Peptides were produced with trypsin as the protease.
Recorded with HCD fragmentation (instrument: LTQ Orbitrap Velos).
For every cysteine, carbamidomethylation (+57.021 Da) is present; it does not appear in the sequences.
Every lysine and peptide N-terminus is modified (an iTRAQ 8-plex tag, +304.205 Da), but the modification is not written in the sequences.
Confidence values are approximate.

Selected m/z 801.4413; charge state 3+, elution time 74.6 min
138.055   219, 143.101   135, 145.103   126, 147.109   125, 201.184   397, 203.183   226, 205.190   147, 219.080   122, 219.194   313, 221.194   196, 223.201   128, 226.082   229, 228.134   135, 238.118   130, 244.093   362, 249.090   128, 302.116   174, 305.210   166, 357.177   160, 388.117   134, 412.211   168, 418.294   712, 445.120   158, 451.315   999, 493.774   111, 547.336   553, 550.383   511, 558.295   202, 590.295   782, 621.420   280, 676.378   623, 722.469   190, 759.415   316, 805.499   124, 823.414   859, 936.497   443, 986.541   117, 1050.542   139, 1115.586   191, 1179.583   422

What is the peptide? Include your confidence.
LEEM[Oxidation]INELAVAM[Oxidation]TAVK
Estimated probability: 0.99

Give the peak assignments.
y1 451.315; b4 823.414; b1 418.294; b3 676.378; b2 547.336; y2 550.383; b5 936.497; b7 1179.583; internal-NE 244.093; b4-CH4SO 759.415; y3 621.420; internal-NE-H2O 226.082; b7-CH4SO 1115.586; y4 722.469; tag ion 305.210; internal-INE 357.177; b6 1050.542; internal-IN 228.134; internal-M[Oxidation]T 249.090; y5-CH4SO 805.499; internal-AM[Oxidation] 219.080; b6-CH4SO 986.541

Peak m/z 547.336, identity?
m/z 547.336 = b2; the first 2 residues (LE), charge 1+.

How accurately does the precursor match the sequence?
Theoretical m/z = 801.4425, thus error = -1.5 ppm.